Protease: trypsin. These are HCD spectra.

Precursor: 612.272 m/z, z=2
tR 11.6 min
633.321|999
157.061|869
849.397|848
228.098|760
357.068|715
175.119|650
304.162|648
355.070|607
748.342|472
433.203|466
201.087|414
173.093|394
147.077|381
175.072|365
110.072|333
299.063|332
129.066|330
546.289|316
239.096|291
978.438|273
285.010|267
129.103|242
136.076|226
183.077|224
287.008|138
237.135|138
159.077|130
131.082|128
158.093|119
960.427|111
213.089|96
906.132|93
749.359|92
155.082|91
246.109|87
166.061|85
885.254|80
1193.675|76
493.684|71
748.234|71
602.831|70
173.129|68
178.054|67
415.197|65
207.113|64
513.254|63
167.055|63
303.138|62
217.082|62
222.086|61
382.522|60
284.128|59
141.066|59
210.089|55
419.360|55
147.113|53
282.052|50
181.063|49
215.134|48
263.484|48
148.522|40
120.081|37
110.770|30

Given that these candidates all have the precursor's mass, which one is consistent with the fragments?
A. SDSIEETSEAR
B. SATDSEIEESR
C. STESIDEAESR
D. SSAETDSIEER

Answer: D
Matching the b and y ions to the spectrum gives 1 for A, 4 for B, 1 for C and 10 for D.

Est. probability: 99%
Peak assignments: 633.321 -> y5, 157.061 -> b2-18, 849.397 -> y7, 228.098 -> b3-18, 175.119 -> y1, 304.162 -> y2, 748.342 -> y6, 433.203 -> y3, 201.087 -> internal-AE, 173.093 -> internal-AE-28, 147.077 -> a2, 175.072 -> b2, 546.289 -> y4, 978.438 -> y8, 183.077 -> internal-AE-18, 159.077 -> internal-SA, 131.082 -> internal-SA-28, 158.093 -> y1-17, 960.427 -> y8-18, 246.109 -> b3, 415.197 -> y3-18, 217.082 -> internal-TD, 141.066 -> internal-SA-18